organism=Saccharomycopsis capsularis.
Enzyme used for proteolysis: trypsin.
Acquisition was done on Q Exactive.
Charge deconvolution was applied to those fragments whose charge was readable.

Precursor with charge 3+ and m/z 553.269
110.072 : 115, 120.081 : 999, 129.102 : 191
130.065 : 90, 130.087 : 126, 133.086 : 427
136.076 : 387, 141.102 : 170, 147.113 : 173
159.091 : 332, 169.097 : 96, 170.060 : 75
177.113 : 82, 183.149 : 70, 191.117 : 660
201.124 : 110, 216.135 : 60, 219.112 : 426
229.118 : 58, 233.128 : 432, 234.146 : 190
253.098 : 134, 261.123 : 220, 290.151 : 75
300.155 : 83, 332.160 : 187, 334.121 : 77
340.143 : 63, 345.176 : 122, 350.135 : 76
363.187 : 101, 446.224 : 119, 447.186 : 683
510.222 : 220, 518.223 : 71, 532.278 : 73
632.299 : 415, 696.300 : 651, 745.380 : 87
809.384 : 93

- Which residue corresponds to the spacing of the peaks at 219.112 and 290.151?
  The residue mass of alanine (A) is 71.037, which matches the gap of 71.039.

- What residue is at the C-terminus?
  That is lysine (K).

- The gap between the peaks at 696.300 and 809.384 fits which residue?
  It works out to 113.084, which fits leucine or isoleucine (L/I) (residue mass 113.084).

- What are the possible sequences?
  AFAPYADLIWM(ox)ESK
Match confidence: 99%

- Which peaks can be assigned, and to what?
  120.08	F immonium
129.10	y1-H2O
130.09	y1-NH3
136.08	Y immonium
141.10	internal-AP-CO
147.11	y1
159.09	W immonium
169.10	internal-AP
191.12	a2
201.12	internal-DL-CO
216.14	y2-H2O
219.11	b2
229.12	internal-DL
233.13	internal-PY-CO
234.15	y2
261.12	internal-PY
290.15	b3
300.16	internal-ADL
332.16	internal-APY
334.12	internal-WM(ox)
340.14	y5-NH3++
345.18	y3-H2O
350.14	internal-YAD
363.19	y3
446.22	y4-CH4SO
447.19	internal-PYAD
510.22	y4
632.30	y5-CH4SO
696.30	y5
809.38	y6

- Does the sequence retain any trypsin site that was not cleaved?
  Zero missed sites.

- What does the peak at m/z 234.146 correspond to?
  The ion at m/z 234.146 is y2, corresponding to the last 2 residues (SK), charge 1+.